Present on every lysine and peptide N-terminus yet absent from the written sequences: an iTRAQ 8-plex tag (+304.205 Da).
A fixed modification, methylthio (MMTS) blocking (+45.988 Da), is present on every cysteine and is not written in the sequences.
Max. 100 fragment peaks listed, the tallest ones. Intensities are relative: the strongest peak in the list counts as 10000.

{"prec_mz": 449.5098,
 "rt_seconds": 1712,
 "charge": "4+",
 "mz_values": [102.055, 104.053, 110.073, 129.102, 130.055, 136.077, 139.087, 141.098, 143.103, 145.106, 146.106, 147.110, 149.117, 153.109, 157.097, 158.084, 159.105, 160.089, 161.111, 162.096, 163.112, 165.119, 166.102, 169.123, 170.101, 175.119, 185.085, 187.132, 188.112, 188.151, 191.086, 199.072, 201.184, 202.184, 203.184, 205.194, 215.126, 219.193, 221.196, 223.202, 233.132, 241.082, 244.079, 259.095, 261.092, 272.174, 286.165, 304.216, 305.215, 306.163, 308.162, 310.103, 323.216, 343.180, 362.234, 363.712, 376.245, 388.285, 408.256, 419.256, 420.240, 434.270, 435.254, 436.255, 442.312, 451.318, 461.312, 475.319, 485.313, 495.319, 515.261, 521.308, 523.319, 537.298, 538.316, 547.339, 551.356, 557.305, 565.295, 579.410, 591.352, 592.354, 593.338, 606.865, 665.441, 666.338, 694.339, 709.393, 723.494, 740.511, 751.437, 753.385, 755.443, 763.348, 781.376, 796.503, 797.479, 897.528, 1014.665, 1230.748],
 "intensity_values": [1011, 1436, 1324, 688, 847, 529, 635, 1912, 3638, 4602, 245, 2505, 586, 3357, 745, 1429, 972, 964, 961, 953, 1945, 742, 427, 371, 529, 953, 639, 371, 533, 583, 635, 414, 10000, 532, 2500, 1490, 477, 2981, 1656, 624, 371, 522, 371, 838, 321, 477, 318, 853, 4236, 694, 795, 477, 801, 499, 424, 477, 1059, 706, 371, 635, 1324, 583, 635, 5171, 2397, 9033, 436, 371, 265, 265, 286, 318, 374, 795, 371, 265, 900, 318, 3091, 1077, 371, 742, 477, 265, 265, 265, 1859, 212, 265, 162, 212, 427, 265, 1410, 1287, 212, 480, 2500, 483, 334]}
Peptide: MEESMKK
How sure: confident, 99%
Alternatives: -
Molecular formula: C56[13C]21H135N18[15N]3O22S2; Precursor error: -2.6 ppm; Explained intensity: 31%; Bonds covered: 6 of 6; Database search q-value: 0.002; Protein: Heterogeneous nuclear ribonucleoprotein M (HNRNPM, P52272); Species: Homo sapiens; Residues whose order the peaks leave open: none
Annotated peaks:
- y_1+, 451.318
- y_2++, 442.312
- y_3+, 1014.665
- y_4++, 551.356
- y_5+, 1230.748
- b_1+, 436.255
- b_2+, 565.295
- b_3+, 694.339
- b_4+, 781.376
- y_5-H2O++, 606.865
- b_4-H2O+, 763.348
- a_1+, 408.256
- a_2+, 537.298
- a_3+, 666.338
- a_4+, 753.385
- Imm-E, 102.055
- Imm-M, 104.053
- cleaved tag, 305.215

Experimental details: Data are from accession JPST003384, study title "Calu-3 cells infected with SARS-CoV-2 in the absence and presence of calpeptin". Taxon: Homo sapiens. Sample details: strain: Calu-3; material: cells. Proteolysis was carried out with trypsin. Data acquired on TripleTOF 5600.